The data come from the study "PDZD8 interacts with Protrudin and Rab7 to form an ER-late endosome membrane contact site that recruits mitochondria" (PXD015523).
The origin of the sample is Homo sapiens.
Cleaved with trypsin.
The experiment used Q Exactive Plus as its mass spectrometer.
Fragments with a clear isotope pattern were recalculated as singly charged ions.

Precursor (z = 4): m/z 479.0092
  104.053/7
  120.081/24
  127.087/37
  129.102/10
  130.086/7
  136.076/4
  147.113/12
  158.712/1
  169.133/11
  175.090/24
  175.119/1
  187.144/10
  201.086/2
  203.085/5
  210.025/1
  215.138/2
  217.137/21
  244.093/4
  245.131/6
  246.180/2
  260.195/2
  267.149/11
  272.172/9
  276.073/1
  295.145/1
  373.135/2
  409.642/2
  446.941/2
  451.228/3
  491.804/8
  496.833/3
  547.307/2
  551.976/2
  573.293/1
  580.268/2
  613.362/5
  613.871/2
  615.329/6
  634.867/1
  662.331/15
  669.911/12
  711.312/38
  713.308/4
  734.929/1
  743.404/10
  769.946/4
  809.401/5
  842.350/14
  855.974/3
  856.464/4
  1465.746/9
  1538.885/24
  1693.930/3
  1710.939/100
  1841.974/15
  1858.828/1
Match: AMGDAEIKDGERLPLAVK (prob. 99%)
Chemical formula: C82H141N23O27S | Calculated mass: 1912.0088 Da | Error: -0.6 ppm | Matched intensity: 48% | Measured neutral mass: 1912.008 Da
Peak labels: 147.113 [y1]; 246.180 [y2]; 491.804 [y9^2+]; 613.362 [y11^2+]; 669.911 [y12^2+]; 446.941 [y12^3+]; 1538.885 [y14]; 769.946 [y14^2+]; 551.976 [y15^3+]; 1710.939 [y16]; 855.974 [y16^2+]; 1841.974 [y17]; 203.085 [b2]; 129.102 [y1-H2O]; 130.086 [y1-NH3]; 175.090 [a2]; 201.086 [int(AE)]; 244.093 [int(GDA)]; 373.135 [int(GDAE)]; 104.053 [imm(M)]